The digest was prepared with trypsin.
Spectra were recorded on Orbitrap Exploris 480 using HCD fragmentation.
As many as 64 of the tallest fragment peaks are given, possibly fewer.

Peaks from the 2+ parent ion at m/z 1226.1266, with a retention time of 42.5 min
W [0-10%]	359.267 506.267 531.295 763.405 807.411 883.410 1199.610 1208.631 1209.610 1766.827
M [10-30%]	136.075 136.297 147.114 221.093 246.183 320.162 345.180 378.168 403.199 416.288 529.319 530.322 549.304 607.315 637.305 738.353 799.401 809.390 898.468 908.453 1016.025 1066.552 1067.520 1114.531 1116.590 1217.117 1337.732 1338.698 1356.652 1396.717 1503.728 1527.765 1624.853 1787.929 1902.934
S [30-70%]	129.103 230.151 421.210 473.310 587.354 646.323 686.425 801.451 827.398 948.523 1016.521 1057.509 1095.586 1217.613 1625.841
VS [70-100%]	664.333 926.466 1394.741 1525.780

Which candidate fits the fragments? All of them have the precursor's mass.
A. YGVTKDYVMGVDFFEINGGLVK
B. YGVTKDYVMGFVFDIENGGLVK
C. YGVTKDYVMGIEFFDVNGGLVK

YGVTKDYVMGIEFFDVNGGLVK, candidate C. b and y ions with a match: 24 for A, 23 for B and 29 for C.

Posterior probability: 99%
Peak identities:
| m/z | ion |
|---|---|
| 147.114 | y(1) +K |
| 246.183 | y(2) +V |
| 359.267 | y(3) +L |
| 416.288 | y(4) +G |
| 473.310 | y(5) +G |
| 587.354 | y(6) +N |
| 686.425 | y(7) +V |
| 801.451 | y(8) +D |
| 948.523 | y(9) +F |
| 1095.586 | y(10) +F |
| 1394.741 | y(13) +GIE |
| 1525.780 | y(14) +M |
| 1624.853 | y(15) +V |
| 1787.929 | y(16) +Y |
| 1902.934 | y(17) +D |
| 1016.025 | y(18)^2 +K |
| 1066.552 | y(19)^2 +T |
| 221.093 | b(2) +YG |
| 320.162 | b(3) +V |
| 421.210 | b(4) +T |
| 549.304 | b(5) +K |
| 664.333 | b(6) +D |
| 827.398 | b(7) +Y |
| 926.466 | b(8) +V |
| 1057.509 | b(9) +M |
| 1114.531 | b(10) +G |
| 1356.652 | b(12) +IE |
| 1503.728 | b(13) +F |
| 883.410 | b(15)^2 +FD |
| 129.103 | y(1)-18 |
| 403.199 | b(4)-18 |
| 531.295 | b(5)-18 |
| 646.323 | b(6)-18 |
| 809.390 | b(7)-18 |
| 908.453 | b(8)-18 |
| 1209.610 | b(11)-18 |
| 799.401 | a(7) |
| 898.468 | a(8) |
| 1217.117 | precursor-18^2 |
| 1217.613 | precursor-17^2 |
| 230.151 | TK internal |
| 345.180 | TKD internal |
| 378.168 | DYV internal |
| 506.267 | KDYV internal |
| 136.075 | imm(Y) |
| 1016.521 | y(18)^2 iso1 |